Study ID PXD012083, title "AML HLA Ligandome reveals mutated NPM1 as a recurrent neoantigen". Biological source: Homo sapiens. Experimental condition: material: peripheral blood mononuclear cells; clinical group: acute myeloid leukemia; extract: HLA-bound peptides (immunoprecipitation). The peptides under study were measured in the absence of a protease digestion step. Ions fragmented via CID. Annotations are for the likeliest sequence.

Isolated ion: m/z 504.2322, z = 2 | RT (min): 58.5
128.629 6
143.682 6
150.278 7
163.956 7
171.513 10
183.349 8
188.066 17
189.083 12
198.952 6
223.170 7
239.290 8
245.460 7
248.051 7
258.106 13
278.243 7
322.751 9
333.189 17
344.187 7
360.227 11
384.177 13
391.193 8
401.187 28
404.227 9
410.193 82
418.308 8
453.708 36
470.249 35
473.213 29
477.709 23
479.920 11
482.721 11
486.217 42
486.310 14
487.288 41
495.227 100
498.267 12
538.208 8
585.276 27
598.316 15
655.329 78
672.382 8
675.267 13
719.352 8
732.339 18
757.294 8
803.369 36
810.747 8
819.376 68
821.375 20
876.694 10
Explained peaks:
333.19,y2+
470.25,y3+
585.28,y4+
732.34,y5+
819.38,y6+
410.19,y6++
453.71,y7++
538.21,b5+
675.27,b6+
803.37,b7+
401.19,y6-H2O++
258.11,b3-H2O+
495.23,precursor-H2O++
Possible peptides:
  TSSFDHKW [99%]
Chemical formula: C46H62N12O14
Calculated mass: 1006.4508 Da
Error: -1.0 ppm
From protein: Brefeldin A-inhibited guanine nucleotide-exchange protein 1 (ARFGEF1, Q9Y6D6)
Residues: 539-546
Measured neutral mass: 1006.450 Da
Residues whose order the peaks leave open: none